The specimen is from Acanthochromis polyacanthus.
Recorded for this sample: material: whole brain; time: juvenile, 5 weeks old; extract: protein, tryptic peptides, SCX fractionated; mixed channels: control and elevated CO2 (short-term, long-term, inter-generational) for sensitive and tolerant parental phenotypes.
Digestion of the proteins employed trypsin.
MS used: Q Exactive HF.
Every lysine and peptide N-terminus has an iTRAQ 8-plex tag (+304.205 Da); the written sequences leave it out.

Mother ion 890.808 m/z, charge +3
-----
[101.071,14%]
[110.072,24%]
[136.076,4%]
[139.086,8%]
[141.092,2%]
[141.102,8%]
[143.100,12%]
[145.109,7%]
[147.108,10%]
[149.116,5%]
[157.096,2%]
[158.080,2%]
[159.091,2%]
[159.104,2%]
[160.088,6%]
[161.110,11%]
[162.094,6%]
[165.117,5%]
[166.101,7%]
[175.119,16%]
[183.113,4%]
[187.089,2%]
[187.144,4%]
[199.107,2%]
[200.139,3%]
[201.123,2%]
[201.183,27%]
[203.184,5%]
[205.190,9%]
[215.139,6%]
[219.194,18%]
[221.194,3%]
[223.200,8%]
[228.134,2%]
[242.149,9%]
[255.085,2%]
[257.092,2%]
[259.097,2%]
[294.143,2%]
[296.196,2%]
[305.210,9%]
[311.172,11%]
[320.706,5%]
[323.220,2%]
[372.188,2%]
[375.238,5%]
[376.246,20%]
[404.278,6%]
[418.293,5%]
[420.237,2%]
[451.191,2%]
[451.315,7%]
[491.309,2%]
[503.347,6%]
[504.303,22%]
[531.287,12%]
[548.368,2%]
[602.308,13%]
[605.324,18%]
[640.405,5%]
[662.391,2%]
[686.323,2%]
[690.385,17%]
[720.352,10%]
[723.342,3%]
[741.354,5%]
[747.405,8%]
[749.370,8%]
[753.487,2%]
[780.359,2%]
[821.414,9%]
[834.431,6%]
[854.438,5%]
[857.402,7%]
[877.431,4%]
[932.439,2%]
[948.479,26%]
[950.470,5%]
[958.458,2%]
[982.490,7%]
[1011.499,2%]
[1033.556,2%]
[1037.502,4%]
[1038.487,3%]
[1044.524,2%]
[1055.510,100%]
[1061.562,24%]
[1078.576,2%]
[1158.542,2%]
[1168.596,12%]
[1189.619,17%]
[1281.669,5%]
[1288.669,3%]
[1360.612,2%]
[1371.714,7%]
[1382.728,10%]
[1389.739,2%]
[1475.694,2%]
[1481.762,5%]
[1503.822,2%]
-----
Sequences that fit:
1. AQWGSNLQVTLIPTHDTEVTR | 99%
Calculated mass: 2669.4080 Da; Backbone bonds with an ion: 18 of 20; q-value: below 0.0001; Neutral mass: 2669.402 Da
Explained peaks: 101.07 imm Q, 110.07 imm H, 159.09 imm W, 175.12 y1, 183.11 internal VT-H2O, 187.14 internal TL-CO, 199.11 internal PT, 200.14 internal NL-CO, 201.12 internal VT, 215.14 internal TL, 228.13 internal NL, 242.15 internal LQ, 305.21 whole tag, 372.19 internal GSNL, 375.24 y3, 376.25 b1, 451.19 internal PTHD, 504.30 b2, 605.32 y5, 662.39 a3, 690.39 b3, 720.35 y6, 747.41 b4, 834.43 b5, 857.40 y7, 948.48 b6, 958.46 y8, 982.49 y18-NH3²⁺, 1033.56 b16²⁺, 1037.50 y9-H2O, 1038.49 y9-NH3, 1044.52 b7-NH3, 1055.51 y9, 1061.56 b7, 1168.60 y10, 1189.62 b8, 1281.67 y11, 1371.71 b10-H2O, 1382.73 y12, 1389.74 b10